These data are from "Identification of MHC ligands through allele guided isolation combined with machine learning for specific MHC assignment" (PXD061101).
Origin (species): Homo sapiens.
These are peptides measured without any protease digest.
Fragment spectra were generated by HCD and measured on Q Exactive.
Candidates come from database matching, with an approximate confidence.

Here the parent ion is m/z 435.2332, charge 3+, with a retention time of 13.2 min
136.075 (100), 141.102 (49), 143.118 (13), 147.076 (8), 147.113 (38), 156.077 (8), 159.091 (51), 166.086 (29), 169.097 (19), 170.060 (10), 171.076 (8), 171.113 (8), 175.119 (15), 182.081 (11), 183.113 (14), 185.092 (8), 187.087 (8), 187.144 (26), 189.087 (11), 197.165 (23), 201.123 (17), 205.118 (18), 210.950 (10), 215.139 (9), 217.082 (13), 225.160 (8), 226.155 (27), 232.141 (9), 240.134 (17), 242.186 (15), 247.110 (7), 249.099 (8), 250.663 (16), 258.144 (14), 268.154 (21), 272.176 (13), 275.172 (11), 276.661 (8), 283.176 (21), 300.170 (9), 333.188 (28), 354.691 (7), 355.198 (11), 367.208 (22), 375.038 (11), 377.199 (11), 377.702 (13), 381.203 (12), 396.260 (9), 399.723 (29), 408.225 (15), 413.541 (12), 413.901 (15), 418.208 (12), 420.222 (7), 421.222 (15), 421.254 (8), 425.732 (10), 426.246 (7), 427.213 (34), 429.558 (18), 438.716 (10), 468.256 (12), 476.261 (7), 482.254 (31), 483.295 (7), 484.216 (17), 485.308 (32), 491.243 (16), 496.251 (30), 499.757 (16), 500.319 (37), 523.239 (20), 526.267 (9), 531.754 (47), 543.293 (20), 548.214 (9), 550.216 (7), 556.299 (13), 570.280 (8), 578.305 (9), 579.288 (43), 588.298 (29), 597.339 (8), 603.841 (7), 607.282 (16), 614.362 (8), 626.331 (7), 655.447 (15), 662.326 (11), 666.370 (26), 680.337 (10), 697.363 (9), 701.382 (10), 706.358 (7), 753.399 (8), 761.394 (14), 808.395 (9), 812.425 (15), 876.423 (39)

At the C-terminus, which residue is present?
It is lysine (K).

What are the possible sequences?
{"KLWDM[+15.9949]NPKQK": "99%"}

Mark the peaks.
147.113 is y1, 159.091 is W immonium, 225.160 is b2-NH3, 242.186 is b2, 250.663 is y4++, 258.144 is y2-NH3, 275.172 is y2, 381.203 is y6++, 413.901 is precursor-CH4SO+++, 429.558 is precursor-NH3+++, 438.716 is y7++, 468.256 is int NPKQ, 483.295 is y4-NH3, 499.757 is y8-CH4SO++, 500.319 is y4, 523.239 is y8-NH3++, 526.267 is b4-NH3, 531.754 is y8++, 543.293 is b4, 556.299 is y9-CH4SO++, 579.288 is b9++, 588.298 is y9++, 597.339 is y5-NH3, 614.362 is y5, 626.331 is b5-CH4SO, 761.394 is y6, 812.425 is y7-CH4SO, 876.423 is y7

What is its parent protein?
E3 ubiquitin-protein ligase TTC3 (TTC3, P53804), residues 1097 to 1106.